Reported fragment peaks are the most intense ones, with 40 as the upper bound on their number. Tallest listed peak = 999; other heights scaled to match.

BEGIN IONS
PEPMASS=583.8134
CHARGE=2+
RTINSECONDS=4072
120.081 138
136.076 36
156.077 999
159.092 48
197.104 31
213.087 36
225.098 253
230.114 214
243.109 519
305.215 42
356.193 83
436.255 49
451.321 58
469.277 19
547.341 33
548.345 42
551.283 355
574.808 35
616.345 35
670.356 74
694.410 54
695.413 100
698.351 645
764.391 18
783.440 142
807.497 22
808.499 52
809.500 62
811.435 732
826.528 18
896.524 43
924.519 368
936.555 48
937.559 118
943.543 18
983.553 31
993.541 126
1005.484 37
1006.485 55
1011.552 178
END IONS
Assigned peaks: 156.077: y1 +H, 243.109: y2 +S, 356.193: y3 +L, 469.277: y4 +I, 616.345: y5 +F, 436.255: b1 +(+304.21)-M, 551.283: b2 +D, 698.351: b3 +F, 811.435: b4 +I, 924.519: b5 +L, 1011.552: b6 +S, 225.098: y2-H2O, 993.541: b6-H2O, 670.356: a3, 783.440: a4, 896.524: a5, 983.553: a6, 574.808: precursor-H2O++, 120.081: Imm-F, 305.215: intact tag
Peptide: (+304.21)-MDFILSH (0.99)
Formula: C47[13C]7H84N10[15N]2O14S
Calculated mass: 1165.6126 Da
Precursor mass error: -0.3 ppm
Backbone bonds with an ion: 6 of 6
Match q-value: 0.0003
Species: Mus musculus
Neutral mass: 1165.612 Da
Termini: one end was not made by the enzyme
Residues the ladder does not order: none

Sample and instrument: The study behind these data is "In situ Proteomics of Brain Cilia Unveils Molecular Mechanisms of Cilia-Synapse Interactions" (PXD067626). Source species: Mus musculus. The sample: extract: streptavidin-enriched biotinylated proteins; fraction: fraction 6. Proteins were proteolysed with trypsin. Precursors were fragmented using HCD.